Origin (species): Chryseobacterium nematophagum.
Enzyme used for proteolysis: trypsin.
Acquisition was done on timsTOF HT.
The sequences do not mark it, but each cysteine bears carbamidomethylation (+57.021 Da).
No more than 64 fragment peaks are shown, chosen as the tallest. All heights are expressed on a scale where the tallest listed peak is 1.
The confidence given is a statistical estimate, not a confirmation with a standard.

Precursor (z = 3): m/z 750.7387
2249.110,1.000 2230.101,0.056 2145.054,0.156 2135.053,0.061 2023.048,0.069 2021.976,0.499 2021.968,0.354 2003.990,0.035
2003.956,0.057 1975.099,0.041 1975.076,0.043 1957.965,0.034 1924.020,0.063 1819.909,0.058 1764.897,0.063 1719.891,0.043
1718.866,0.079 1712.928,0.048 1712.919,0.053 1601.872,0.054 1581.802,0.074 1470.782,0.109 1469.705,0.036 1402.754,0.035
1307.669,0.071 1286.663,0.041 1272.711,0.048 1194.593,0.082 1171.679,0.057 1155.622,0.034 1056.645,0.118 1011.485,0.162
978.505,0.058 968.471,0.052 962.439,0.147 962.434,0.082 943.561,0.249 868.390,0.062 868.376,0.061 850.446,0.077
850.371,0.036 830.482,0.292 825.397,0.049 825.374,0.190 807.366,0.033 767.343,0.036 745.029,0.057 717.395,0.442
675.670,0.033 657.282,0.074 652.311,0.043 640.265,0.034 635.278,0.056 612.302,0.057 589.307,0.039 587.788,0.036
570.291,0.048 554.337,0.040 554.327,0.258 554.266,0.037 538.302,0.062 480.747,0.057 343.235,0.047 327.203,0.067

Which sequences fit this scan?
QVVPNPTNQTDILIYPNPVK (prob. 0.99)

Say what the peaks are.
b3 (327.203), y3 (343.235), b5 (538.302), y5 (554.327), internal-PNPTNQ (652.311), internal-PTNQTD (657.282), y6 (717.395), y7 (830.482), b8 (850.446), y8 (943.561), b9 (978.505), y9 (1056.645), y10 (1171.679), b11 (1194.593), y11 (1272.711), b12 (1307.669), b13-18 (1402.754), y15 (1712.919), y17 (1924.020)
Likely co-fragmented peptide: NISDTHLFVFIHGGSFTGGDK (3+), giving y9 (825.374), y10 (962.434), y15 (1581.802), y16 (1718.866), y17 (1819.909), y19 (2021.976), y20 (2135.053)